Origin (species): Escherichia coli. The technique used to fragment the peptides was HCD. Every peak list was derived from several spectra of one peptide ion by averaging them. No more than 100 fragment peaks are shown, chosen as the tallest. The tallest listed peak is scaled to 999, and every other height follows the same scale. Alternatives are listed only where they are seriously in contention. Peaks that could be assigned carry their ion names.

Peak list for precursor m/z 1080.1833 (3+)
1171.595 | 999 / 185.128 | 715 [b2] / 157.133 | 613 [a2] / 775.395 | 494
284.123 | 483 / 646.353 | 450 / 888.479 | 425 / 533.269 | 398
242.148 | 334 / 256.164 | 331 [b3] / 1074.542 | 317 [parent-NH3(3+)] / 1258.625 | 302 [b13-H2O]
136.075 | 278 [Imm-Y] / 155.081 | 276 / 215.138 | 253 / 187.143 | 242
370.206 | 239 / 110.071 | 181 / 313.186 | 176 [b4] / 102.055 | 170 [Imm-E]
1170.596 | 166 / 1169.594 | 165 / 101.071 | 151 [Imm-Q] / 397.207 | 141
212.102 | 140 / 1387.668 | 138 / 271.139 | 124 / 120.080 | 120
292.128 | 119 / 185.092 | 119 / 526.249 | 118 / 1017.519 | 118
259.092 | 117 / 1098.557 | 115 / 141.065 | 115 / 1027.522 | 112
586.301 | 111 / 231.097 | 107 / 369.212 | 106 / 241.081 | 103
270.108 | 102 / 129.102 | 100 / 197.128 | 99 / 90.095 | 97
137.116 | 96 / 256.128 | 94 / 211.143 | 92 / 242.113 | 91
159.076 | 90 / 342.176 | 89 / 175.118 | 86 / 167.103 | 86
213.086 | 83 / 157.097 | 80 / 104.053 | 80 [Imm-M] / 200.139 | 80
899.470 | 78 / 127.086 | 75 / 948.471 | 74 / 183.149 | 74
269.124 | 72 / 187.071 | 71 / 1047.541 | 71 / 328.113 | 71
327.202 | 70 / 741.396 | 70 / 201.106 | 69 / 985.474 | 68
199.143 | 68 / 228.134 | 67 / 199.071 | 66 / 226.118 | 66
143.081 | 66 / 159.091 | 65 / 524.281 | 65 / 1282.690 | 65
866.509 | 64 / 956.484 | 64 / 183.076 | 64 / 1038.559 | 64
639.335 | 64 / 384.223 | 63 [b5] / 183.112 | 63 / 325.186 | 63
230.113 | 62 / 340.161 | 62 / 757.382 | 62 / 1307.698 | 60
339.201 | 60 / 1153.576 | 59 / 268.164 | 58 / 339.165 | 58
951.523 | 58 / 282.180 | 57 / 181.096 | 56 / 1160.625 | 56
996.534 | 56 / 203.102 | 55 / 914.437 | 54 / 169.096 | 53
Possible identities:
- IAAGAS(+114.04)AVM(+15.99)VGSMLAGTEESPGEIELYQGR(+114.04)	0.35
- IAAGAS(+114.04)AVMVGSM(+15.99)LAGTEESPGEIELYQGR(+114.04)	0.25
The fragments leave the site open.